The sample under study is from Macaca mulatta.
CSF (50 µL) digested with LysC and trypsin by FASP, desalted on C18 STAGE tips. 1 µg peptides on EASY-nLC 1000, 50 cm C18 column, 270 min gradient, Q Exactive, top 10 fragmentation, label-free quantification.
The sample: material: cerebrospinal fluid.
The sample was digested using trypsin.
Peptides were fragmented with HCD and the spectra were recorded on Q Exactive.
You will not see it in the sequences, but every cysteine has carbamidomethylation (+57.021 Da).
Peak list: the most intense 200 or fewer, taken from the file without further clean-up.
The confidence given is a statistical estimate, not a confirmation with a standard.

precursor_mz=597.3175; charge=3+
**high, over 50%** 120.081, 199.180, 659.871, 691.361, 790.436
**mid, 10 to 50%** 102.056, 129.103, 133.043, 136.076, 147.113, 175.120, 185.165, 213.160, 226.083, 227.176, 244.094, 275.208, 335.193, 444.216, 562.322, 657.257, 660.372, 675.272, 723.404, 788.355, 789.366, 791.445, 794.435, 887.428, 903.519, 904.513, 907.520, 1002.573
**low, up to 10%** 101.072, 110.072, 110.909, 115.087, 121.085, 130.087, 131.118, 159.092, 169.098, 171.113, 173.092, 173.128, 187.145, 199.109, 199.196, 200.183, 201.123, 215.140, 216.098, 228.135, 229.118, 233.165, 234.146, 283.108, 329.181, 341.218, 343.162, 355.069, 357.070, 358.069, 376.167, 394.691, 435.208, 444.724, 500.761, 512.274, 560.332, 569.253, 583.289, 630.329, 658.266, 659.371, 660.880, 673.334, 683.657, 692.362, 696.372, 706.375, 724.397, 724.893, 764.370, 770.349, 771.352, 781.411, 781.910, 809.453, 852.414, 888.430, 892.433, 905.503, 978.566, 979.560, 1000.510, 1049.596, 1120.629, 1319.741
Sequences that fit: {"CKSPN[Deamidated]SIVIVENLTSK": "95%"}
PTMs: deamidation on N5 | Molecular formula: C76H132N20O27S | Error: +0.8 ppm | Bond coverage: 11 of 15 | Measured neutral mass: 1788.931 Da | Residues whose order the peaks leave open: C1-S3, N5-S6, N12-L13
Ions assigned: 147.113 = y_1; 234.146 = y_2; 335.193 = y_3; 562.322 = y_5; 691.361 = y_6; 790.436 = y_7; 903.519 = y_8; 1002.573 = y_9; 659.371 = y_12(2+); 376.167 = b_3; 675.272 = b_6; 788.355 = b_7; 394.691 = b_7(2+); 887.428 = b_8; 444.216 = b_8(2+); 1000.510 = b_9; 500.761 = b_9(2+); 129.103 = y_1-H2O; 130.087 = y_1-NH3; 159.092 = y_3-H2O(2+); 657.257 = b_6-H2O; 770.349 = b_7-H2O; 435.208 = b_8-H2O(2+); 133.043 = a_1; 329.181 = int NLT; 343.162 = int VEN; 512.274 = int PN[Deamidated]SIV; 102.056 = immonium E; 658.266 = b_6-H2O 13C; 692.362 = y_6 13C; 771.352 = b_7-H2O 13C; 791.445 = y_7 13C; 888.430 = b_8 13C